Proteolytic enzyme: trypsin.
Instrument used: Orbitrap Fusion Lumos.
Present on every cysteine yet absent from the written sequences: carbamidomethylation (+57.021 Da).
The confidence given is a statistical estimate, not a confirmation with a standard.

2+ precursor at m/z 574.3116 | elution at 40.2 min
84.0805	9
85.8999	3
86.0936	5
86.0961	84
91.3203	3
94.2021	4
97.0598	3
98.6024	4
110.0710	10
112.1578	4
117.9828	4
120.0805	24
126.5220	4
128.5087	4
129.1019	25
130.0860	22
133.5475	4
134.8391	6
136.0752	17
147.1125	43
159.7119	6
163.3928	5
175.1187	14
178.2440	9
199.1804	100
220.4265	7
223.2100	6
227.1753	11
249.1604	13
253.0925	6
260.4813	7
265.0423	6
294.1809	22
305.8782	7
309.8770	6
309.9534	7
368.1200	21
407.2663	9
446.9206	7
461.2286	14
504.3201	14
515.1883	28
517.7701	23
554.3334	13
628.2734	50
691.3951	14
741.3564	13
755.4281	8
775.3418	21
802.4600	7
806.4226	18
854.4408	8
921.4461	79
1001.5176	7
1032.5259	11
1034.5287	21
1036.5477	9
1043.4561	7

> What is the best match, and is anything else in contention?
{"IFDHDILFK": "98%"}

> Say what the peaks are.
imm L/I 86.10, b5 628.27, y1 147.11, internal-FDHD 515.19, y1-H2O 129.10, imm F 120.08, y8++ 517.77, y1-NH3 130.09, y2 294.18, y8 1034.53, internal-DHD 368.12, b6 741.36, imm H 110.07, y3 407.27, imm K-NH3 84.08, b7 854.44, b8 1001.52

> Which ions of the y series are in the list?
y1, y2, y3 and y8.